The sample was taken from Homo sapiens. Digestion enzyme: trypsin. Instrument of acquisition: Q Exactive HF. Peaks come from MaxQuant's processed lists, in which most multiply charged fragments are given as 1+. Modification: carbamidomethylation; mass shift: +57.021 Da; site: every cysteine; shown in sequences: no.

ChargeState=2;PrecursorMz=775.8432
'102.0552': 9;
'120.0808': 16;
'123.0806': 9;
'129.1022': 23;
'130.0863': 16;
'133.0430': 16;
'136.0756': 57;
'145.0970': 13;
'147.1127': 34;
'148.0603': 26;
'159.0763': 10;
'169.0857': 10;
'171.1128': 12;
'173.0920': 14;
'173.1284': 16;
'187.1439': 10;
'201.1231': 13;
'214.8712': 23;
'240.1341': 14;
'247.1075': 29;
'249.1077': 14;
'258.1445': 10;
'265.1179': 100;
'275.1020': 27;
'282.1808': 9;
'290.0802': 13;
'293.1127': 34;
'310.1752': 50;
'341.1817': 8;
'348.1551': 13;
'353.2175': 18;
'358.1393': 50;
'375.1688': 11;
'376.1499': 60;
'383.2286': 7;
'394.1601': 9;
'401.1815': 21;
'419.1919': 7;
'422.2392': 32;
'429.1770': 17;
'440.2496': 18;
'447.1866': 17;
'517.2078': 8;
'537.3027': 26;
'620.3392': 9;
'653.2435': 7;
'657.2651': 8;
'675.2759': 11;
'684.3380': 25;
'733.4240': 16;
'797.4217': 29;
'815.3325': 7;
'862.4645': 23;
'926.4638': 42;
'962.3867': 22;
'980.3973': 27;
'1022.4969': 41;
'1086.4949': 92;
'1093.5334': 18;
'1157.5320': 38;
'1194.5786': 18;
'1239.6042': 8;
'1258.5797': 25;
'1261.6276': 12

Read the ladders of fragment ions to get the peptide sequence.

The precursor at m/z 775.8432, charge 2+, has a neutral mass of 1549.672 Da.

y series (read from the C-terminus; start 19.018, water plus a proton):
y1 147.1127: +128.0949 = K
y2 310.1752: +163.0625 = Y
y4 537.3027: +227.1275 = a gap (could be A + R, or L/I + N, or Q + V, in either order)
y5 684.3380: +147.0353 = M(+15.99)
y6 797.4217: +113.0837 = L/I
y7 926.4638: +129.0421 = E
y8 1086.4949: +160.0311 = C(+57.02)
y9 1157.5320: +71.0371 = A
y10 1258.5797: +101.0477 = T
From: last y ion; to: whole peptide (MH+); difference: 292.10 = a gap (could be E + Y, in either order)

Reading the b ions from the N-terminus, with a proton (1.007) as the start:
b2 293.1127: +292.1054 = a gap (could be E + Y, in either order)
b3 394.1601: +101.0474 = T

Reading, N- to C-terminus: {292.1054}TACELM[+15.9949]{227.1275}YK (unresolved stretches are given as masses). Read L as L or I.

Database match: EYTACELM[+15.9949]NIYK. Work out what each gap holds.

EY accounts for the 292.1054 gap (calc. 292.106).
NI accounts for the 227.1275 gap (calc. 227.127).
The whole peptide comes to 1549.679 Da, against 1549.672 measured.

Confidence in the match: secure
Matched peaks: 265.1179 is a2, 1086.4949 is y8, 376.1499 is b3-H2O, 136.0756 is imm Y, 310.1752 is y2, 926.4638 is y7, 1022.4969 is y8-CH4SO, 1157.5320 is y9, 293.1127 is b2, 147.1127 is y1, 797.4217 is y6, 275.1020 is b2-H2O, 537.3027 is y4, 1258.5797 is y10, 684.3380 is y5, 862.4645 is y7-CH4SO, 129.1022 is y1-H2O, 1194.5786 is y10-CH4SO, 1093.5334 is y9-CH4SO, 447.1866 is b4-H2O, 130.0863 is y1-NH3, 733.4240 is y6-CH4SO, 133.0430 is imm C(cam), 173.0920 is int(TA), 145.0970 is int(TA-CO), 290.0802 is int(CE), 375.1688 is int(LM[+15.9949]N), 394.1601 is b3, 620.3392 is y5-CH4SO, 102.0552 is a1